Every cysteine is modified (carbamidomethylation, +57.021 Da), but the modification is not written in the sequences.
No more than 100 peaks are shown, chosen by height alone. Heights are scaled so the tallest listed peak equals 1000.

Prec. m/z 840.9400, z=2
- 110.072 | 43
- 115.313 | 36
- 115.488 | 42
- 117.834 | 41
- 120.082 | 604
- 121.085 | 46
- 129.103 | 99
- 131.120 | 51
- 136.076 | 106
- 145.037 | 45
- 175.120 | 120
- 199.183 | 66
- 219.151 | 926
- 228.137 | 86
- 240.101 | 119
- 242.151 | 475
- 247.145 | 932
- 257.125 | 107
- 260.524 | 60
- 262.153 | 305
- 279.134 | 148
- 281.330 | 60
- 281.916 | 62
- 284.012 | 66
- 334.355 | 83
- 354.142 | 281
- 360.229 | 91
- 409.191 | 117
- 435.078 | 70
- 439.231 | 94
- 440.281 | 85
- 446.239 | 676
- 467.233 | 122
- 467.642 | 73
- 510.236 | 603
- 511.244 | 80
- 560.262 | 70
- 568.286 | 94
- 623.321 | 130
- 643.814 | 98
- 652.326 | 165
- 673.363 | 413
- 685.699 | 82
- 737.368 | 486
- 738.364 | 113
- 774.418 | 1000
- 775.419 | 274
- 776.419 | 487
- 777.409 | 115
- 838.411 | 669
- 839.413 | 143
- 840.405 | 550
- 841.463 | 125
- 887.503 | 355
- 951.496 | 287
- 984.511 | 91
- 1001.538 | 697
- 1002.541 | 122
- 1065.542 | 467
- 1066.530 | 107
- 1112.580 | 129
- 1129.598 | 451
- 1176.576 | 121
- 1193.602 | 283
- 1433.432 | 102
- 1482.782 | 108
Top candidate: FVLQQNLTNITM[Oxidation]SR, probability 90%
Elemental formula: C72H121N21O23S
Mass error: -0.6 ppm
Explained intensity: 73%
Cleavages seen: 12 of 13
Source protein: Exocyst complex component 4 (EXOC4, Q96A65)
Location: 875-888
Organism: Homo sapiens
What each peak is:
120.082 → imm. F
121.085 → imm. F 13C
175.120 → y1
219.151 → a2
228.137 → internal-NL
242.151 → internal-LQ
247.145 → b2
257.125 → internal-QQ
262.153 → y2
360.229 → b3
409.191 → y3
446.239 → y4-CH4SO
510.236 → y4
511.244 → y4 13C
623.321 → y5
652.326 → y11-H2O 2+
673.363 → y6-CH4SO
737.368 → y6
774.418 → y7-CH4SO
775.419 → y7-CH4SO 13C
838.411 → y7
839.413 → y7 13C
887.503 → y8-CH4SO
951.496 → y8
1001.538 → y9-CH4SO
1002.541 → y9-CH4SO 13C
1065.542 → y9
1129.598 → y10-CH4SO
1176.576 → y10-NH3
1193.602 → y10

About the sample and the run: The biological source of the sample is Homo sapiens. Which fragmentation method? HCD.